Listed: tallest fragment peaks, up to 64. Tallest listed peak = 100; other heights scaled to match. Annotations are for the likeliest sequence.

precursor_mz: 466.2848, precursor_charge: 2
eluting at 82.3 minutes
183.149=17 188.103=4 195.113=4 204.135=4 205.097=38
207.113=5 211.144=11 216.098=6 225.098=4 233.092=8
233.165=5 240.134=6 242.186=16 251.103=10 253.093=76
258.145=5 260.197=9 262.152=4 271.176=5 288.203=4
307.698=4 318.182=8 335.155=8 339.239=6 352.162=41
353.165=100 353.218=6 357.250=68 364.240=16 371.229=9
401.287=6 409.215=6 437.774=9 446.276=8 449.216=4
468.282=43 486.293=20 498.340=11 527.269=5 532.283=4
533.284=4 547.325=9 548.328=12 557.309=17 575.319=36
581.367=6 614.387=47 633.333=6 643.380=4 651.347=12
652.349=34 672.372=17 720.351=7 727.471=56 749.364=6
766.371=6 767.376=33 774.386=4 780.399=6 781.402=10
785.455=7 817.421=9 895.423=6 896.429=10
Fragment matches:
260.197 y2 +IK
357.250 y3 +P
486.293 y4 +E
614.387 y5 +K
307.698 y5^2
727.471 y6 +L
364.240 y6^2
437.774 y7^2 +F
205.097 b2 +GF
318.182 b3 +L
446.276 b4 +K
575.319 b5 +E
672.372 b6 +P
785.455 b7 +I
242.186 y2-H2O
339.239 y3-H2O
468.282 y4-H2O
557.309 b5-H2O
547.325 a5
183.149 int(PI-CO)
211.144 int(PI)
240.134 int(KE-H2O)
258.145 int(KE)
353.218 int(LKE-H2O)
371.229 int(LKE)
Assignment: GFLKEPIK
Match confidence: 99%
Modified residues: none
Chemical formula: C45H74N10O11
Calculated monoisotopic mass: 930.5539 Da
Mass error: +1.3 ppm
Share of listed intensity explained: 50%
Bond coverage: 7 of 7
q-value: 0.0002
Precursor neutral mass: 930.555 Da
Specificity: one end was not made by the enzyme
Residues whose order the peaks leave open: none

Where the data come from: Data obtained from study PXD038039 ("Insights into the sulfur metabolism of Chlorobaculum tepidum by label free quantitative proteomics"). The material is from Chlorobaculum tepidum TLS. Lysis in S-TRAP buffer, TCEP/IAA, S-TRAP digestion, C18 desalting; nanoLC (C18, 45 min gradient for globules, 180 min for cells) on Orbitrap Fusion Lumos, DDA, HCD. Sample details: material: whole cell lysate; time: 40 hours post incubation. Peptides were produced with trypsin as the protease. The fragments were produced by HCD.